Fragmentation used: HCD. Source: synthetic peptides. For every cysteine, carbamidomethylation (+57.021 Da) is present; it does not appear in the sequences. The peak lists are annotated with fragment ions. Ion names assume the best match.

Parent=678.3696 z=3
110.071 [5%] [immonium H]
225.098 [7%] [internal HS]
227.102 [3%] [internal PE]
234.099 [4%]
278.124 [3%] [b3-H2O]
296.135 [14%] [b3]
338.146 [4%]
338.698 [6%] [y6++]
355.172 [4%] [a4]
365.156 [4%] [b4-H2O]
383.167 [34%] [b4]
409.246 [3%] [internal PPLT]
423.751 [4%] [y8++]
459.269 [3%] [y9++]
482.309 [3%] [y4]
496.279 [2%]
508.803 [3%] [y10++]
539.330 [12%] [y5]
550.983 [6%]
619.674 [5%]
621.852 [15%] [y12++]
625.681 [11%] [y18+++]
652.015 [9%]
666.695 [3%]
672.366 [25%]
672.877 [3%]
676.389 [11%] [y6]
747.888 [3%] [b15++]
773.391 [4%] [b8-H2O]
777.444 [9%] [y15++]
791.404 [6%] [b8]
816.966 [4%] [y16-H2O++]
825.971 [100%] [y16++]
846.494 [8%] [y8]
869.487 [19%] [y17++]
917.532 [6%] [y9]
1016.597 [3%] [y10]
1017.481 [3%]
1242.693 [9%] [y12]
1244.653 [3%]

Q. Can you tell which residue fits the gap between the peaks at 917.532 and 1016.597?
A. The gap comes to 99.065. The residue that fits is valine (V), residue mass 99.068.

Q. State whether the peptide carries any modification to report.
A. Negative.

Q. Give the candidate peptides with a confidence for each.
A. GTHSPPLTPEVAGLHGPRPL (secure)